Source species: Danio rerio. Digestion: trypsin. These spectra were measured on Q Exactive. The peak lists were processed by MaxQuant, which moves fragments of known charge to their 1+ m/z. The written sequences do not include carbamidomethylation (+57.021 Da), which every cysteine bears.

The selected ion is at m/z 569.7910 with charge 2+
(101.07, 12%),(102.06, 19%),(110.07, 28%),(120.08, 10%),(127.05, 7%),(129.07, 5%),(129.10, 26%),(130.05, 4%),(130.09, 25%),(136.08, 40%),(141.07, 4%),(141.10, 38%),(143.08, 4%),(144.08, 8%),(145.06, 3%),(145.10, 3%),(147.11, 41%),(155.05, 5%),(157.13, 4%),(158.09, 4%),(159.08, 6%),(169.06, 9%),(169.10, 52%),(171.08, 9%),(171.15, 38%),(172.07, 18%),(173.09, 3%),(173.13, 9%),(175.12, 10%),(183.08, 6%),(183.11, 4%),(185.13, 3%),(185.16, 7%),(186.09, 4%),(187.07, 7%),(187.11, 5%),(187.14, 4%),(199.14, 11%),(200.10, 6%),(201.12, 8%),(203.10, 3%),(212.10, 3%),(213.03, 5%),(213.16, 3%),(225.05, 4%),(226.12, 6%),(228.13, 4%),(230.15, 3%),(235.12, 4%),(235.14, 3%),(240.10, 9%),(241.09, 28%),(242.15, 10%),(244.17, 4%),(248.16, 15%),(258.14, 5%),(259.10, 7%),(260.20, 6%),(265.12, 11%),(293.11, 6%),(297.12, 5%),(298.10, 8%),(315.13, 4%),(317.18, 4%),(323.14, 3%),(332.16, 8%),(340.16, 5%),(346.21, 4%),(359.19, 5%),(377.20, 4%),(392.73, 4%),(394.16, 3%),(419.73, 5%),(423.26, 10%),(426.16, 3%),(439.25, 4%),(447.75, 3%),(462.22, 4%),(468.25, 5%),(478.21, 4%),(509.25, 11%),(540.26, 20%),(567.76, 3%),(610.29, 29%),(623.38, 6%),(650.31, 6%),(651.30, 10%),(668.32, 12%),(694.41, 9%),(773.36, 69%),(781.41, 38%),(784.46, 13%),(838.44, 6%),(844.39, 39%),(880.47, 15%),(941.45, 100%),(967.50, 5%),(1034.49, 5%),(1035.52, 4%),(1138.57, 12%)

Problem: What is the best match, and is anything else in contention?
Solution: NGSVLQYETK (confidence 0.99)

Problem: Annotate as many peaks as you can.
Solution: imm. Q = 101.07, imm. E = 102.06, y1-H2O = 129.10, y1-NH3 = 130.09, imm. Y = 136.08, a2 = 144.08, y1 = 147.11, b2-NH3 = 155.05, b2 = 172.07, y2-H2O = 230.15, b3-H2O = 241.09, y2 = 248.16, b3 = 259.10, b4-H2O = 340.16, y3-H2O = 359.19, y3 = 377.20, int. YET = 394.16, y4 = 540.26, y5-H2O = 650.31, y5-NH3 = 651.30, y5 = 668.32, y6 = 781.41, y7 = 880.47, y8 = 967.50, parent = 1138.57

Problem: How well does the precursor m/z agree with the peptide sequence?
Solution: The calculated m/z comes out at 569.7906, for an error of +0.7 ppm.

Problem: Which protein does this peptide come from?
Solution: Aerolysin-like protein (aep1, Q5CZR5), residues 286 to 295; it is shared, with other genes numbering 5.

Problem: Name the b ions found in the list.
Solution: b2 and b3.

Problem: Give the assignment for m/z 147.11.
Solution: m/z 147.11, ion y1, the last residue (K), charge 1+.